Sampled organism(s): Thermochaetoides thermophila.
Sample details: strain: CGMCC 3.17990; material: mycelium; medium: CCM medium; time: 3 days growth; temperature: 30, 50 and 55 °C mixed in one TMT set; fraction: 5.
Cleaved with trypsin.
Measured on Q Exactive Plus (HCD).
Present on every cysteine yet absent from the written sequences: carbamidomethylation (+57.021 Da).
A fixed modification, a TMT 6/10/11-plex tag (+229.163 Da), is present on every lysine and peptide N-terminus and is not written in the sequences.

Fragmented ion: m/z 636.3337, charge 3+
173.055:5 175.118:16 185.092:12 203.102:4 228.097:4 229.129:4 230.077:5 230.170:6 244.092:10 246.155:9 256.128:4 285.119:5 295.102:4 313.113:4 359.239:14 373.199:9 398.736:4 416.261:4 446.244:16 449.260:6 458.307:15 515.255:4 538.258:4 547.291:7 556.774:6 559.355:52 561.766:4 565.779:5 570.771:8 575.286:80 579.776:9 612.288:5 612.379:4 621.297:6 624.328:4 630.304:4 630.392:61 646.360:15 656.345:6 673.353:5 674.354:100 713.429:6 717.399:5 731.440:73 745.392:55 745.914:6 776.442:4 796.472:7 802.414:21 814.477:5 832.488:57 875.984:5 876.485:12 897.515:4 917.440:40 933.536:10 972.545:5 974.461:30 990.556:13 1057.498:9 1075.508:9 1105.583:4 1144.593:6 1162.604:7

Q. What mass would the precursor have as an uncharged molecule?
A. First m/z − 1.00728, then × 3: 1905.979 Da.

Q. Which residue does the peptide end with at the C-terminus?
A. Arginine, written R.

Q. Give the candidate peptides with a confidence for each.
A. {"TN[Deamidated]EVAGDGTTTATVLAR": 0.98}

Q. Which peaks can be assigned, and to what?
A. 175.118 (y1), 246.155 (y2), 359.239 (y3), 458.307 (y4), 559.355 (y5), 630.392 (y6), 731.440 (y7), 832.488 (y8), 933.536 (y9), 990.556 (y10), 1105.583 (y11), 1162.604 (y12), 446.244 (b2), 575.286 (b3), 674.354 (b4), 745.392 (b5), 802.414 (b6), 917.440 (b7), 974.461 (b8), 1075.508 (b9), 229.129 (y2-17), 612.379 (y6-18), 713.429 (y7-18), 814.477 (y8-18), 972.545 (y10-18), 1144.593 (y12-18), 656.345 (b4-18), 1057.498 (b9-18), 547.291 (a3), 646.360 (a4), 717.399 (a5), 173.055 (internal GD), 185.092 (internal TT-18), 203.102 (internal TT), 230.077 (internal GDG), 244.092 (internal AGD), 230.170 (cleaved tag)

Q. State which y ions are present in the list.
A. y1, y2, y3, y4, y5, y6, y7, y8, y9, y10, y11 and y12.